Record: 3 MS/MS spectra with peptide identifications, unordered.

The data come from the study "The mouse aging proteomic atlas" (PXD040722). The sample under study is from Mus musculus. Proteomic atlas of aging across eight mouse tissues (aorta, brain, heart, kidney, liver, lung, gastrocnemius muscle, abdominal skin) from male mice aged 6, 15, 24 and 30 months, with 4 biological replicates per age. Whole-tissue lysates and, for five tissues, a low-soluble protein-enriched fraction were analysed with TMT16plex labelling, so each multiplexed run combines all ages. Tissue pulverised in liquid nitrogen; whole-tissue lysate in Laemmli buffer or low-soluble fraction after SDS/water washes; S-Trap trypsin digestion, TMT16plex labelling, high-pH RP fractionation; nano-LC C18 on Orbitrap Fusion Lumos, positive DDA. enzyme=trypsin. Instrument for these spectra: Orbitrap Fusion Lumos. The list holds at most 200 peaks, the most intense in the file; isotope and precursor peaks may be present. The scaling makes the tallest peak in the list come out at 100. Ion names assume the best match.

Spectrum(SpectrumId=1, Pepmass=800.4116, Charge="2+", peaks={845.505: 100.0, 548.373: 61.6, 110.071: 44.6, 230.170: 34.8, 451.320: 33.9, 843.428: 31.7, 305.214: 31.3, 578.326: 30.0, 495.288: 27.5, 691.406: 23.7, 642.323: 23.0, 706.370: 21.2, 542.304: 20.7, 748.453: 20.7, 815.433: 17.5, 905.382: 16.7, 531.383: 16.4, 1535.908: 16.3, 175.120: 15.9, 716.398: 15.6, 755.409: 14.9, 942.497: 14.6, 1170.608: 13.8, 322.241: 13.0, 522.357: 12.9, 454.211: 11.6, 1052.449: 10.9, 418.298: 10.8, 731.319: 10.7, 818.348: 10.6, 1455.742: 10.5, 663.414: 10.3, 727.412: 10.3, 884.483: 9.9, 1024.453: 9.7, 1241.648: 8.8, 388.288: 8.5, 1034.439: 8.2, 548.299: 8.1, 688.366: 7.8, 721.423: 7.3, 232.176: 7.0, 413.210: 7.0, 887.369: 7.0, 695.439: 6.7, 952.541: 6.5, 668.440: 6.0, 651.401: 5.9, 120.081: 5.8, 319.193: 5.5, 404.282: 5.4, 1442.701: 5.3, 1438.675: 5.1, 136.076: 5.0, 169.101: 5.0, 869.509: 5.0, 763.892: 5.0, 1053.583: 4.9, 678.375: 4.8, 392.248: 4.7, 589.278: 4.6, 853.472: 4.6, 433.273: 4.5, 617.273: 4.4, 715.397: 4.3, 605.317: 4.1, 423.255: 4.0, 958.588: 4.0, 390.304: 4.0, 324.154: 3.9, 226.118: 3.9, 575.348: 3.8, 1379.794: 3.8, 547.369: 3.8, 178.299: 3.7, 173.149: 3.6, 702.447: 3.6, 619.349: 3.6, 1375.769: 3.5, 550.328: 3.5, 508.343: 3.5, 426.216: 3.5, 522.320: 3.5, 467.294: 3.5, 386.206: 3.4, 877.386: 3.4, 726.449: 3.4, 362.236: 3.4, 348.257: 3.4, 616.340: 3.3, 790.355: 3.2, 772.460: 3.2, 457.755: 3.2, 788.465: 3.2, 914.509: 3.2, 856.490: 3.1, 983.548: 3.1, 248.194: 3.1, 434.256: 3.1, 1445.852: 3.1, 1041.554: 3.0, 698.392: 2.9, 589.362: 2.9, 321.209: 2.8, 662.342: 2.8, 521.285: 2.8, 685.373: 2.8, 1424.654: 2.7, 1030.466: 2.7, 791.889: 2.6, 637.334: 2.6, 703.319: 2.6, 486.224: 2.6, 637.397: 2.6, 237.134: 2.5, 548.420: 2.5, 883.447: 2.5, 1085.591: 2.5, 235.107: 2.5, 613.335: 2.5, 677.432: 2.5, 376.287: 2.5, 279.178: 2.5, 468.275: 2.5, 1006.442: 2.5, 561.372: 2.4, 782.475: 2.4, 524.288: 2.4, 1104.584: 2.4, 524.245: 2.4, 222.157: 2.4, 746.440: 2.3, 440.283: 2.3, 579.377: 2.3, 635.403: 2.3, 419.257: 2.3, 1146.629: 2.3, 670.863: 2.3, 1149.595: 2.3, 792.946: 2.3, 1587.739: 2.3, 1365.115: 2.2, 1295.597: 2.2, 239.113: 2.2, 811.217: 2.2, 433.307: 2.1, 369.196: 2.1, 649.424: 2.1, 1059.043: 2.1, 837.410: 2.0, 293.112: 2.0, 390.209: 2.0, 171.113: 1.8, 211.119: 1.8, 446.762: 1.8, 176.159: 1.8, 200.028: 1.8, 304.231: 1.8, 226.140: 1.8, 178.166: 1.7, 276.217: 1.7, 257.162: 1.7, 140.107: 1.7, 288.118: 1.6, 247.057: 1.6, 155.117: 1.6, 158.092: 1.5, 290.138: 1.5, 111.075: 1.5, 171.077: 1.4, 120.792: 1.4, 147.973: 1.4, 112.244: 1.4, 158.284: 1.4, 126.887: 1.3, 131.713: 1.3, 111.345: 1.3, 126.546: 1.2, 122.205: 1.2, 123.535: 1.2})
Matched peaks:
m/z 451.320: y1
m/z 548.373: y2
m/z 695.439: y3
m/z 782.475: y4
m/z 869.509: y5
m/z 983.548: y6
m/z 454.211: b1
m/z 617.273: b2
m/z 731.319: b3
m/z 818.348: b4
m/z 905.382: b5
m/z 1052.449: b6
m/z 433.307: y1-H2O
m/z 677.432: y3-H2O
m/z 887.369: b5-H2O
m/z 1034.439: b6-H2O
m/z 426.216: a1
m/z 589.278: a2
m/z 703.319: a3
m/z 790.355: a4
m/z 877.386: a5
m/z 1024.453: a6
m/z 120.081: F immonium
m/z 136.076: Y immonium
m/z 305.214: intact tag
Match: [+304.2071]-C[+45.9877]YNSSFPK[+304.2071] [fairly confident, 90%]

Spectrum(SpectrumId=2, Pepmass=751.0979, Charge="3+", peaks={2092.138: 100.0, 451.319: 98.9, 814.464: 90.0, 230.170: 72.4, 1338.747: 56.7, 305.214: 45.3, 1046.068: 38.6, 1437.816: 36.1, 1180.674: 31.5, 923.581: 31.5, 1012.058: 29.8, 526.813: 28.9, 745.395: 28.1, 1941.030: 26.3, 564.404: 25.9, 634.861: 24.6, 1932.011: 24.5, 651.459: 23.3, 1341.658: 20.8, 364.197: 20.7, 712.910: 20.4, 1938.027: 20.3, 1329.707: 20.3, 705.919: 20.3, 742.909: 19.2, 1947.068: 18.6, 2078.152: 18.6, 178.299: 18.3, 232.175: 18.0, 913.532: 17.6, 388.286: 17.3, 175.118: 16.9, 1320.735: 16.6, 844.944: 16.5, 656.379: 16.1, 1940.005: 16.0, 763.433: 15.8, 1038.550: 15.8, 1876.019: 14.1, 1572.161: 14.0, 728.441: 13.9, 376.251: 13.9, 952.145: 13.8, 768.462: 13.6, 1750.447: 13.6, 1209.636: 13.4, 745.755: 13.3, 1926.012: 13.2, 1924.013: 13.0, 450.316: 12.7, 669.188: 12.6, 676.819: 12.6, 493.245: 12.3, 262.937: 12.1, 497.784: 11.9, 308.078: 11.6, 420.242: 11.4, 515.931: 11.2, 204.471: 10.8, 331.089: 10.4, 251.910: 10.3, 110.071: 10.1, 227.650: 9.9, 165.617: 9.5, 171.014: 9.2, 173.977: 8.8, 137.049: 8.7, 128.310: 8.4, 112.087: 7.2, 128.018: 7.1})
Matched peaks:
m/z 451.319: y1
m/z 564.404: y2
m/z 814.464: y4
m/z 913.532: y5
m/z 1876.019: y11
m/z 376.251: b1
m/z 923.581: b3
m/z 526.813: b4²⁺
m/z 1180.674: b5
m/z 1338.747: b7
m/z 1437.816: b8
m/z 1320.735: b7-H2O
m/z 305.214: intact tag
Match: (+304.21)-AK(+304.21)DEQSAVSM(+31.99)LK(+304.21) [fairly confident, 90%]

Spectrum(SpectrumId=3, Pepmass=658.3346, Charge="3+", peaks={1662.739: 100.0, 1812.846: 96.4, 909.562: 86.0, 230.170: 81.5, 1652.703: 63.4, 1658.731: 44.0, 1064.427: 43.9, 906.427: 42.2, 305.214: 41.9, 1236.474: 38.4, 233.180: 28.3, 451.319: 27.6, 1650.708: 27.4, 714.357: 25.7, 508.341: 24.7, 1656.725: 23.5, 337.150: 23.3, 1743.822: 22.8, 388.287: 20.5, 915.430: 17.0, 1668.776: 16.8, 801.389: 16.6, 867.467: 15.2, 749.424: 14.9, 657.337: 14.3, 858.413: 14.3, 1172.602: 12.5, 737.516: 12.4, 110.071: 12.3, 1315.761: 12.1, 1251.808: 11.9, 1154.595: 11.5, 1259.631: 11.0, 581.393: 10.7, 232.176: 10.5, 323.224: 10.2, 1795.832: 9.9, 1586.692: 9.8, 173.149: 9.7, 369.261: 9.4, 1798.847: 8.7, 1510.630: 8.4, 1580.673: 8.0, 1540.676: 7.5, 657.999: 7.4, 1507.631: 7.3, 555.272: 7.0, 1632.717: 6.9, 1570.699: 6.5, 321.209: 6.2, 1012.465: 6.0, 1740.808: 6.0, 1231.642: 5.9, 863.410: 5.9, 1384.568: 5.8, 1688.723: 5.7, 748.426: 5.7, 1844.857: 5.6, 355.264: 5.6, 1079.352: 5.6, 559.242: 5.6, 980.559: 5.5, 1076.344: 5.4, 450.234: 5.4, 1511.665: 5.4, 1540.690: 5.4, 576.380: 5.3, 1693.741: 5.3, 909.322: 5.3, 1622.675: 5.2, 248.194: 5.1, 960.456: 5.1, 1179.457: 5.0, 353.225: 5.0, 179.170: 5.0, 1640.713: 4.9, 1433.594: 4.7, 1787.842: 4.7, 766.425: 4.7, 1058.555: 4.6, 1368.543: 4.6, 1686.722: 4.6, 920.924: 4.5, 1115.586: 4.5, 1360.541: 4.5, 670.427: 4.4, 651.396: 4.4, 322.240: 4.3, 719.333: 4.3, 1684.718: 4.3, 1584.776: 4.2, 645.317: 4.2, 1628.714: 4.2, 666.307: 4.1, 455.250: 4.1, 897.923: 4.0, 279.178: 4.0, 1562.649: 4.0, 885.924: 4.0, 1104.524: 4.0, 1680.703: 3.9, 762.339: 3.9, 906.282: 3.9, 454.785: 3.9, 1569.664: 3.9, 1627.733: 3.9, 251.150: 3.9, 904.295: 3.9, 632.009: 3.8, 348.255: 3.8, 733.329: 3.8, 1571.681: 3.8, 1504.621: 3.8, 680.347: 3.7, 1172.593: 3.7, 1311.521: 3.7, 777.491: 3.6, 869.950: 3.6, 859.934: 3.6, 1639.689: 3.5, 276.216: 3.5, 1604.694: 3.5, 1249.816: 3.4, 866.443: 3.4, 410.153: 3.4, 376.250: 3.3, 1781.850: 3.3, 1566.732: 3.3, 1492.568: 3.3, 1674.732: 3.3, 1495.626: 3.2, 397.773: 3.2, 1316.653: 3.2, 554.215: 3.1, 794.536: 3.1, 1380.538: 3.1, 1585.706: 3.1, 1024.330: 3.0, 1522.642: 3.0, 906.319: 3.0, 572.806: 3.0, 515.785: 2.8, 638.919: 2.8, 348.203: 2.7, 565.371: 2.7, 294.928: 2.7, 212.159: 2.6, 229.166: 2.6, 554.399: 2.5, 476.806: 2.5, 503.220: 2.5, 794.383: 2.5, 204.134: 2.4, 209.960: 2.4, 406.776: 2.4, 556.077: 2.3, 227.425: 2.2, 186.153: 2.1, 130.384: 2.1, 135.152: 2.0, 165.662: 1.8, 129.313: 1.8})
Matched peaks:
m/z 451.319: y1
m/z 508.341: y2
m/z 714.357: y4
m/z 801.389: y5
m/z 858.413: y6
m/z 915.430: y7
m/z 1064.427: y8
m/z 1179.457: y9
m/z 1236.474: y10
m/z 737.516: b1
m/z 369.261: b1²⁺
m/z 794.536: b2
m/z 397.773: b2²⁺
m/z 909.562: b3
m/z 1058.555: b4
m/z 1115.586: b5
m/z 1172.602: b6
m/z 1259.631: b7
m/z 1316.653: b8
m/z 733.329: b9²⁺
m/z 1154.595: b6-H2O
m/z 1231.642: a7
m/z 305.214: intact tag
m/z 135.152: tag reporter
Match: [+304.2071]-K[+304.2071]GDC[+45.9877]GGSGC[+45.9877]GK[+304.2071] [fairly confident, 90%]